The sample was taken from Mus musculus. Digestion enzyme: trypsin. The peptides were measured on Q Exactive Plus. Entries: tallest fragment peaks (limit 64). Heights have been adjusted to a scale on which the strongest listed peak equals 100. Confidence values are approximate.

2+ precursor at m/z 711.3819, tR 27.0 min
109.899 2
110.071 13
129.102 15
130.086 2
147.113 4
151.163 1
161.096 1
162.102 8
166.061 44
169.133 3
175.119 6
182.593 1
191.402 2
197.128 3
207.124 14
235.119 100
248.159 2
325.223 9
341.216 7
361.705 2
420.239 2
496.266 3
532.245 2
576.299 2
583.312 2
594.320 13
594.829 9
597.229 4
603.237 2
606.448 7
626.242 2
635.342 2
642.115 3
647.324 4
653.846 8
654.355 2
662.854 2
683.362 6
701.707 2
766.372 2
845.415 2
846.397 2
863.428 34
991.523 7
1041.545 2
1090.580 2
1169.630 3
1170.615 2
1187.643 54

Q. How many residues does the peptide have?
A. 13 residues in total.

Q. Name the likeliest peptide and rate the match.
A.
1. PHPVKPMNTTATK, 99%

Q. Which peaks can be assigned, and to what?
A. immonium H (110.07), y1-H2O+ (129.10), y1-NH3+ (130.09), y1+ (147.11), int(PV-CO) (169.13), int(PV) (197.13), a2+ (207.12), b2+ (235.12), y2+ (248.16), int(PVK) (325.22), y4+ (420.24), y9++ (496.27), y11++ (594.32), y6+ (635.34), y12-H2O++ (653.85), y12++ (662.85), y7+ (766.37), y8-H2O+ (845.42), y8-NH3+ (846.40), y8+ (863.43), y9+ (991.52), y10+ (1090.58), y11-H2O+ (1169.63), y11-NH3+ (1170.62), y11+ (1187.64)

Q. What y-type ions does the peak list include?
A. y1, y2, y4, y6, y7, y8, y9, y10, y11 and y12.

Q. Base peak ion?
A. m/z 235.119 is labelled b2+, which refers to the first 2 residues (PH), charge 1+.

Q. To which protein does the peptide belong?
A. Rab11 family-interacting protein 1 (Rab11fip1, Q9D620), residues 538 to 550.

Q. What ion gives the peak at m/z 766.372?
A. m/z 766.372 = y7+; the last 7 residues (MNTTATK), charge 1+.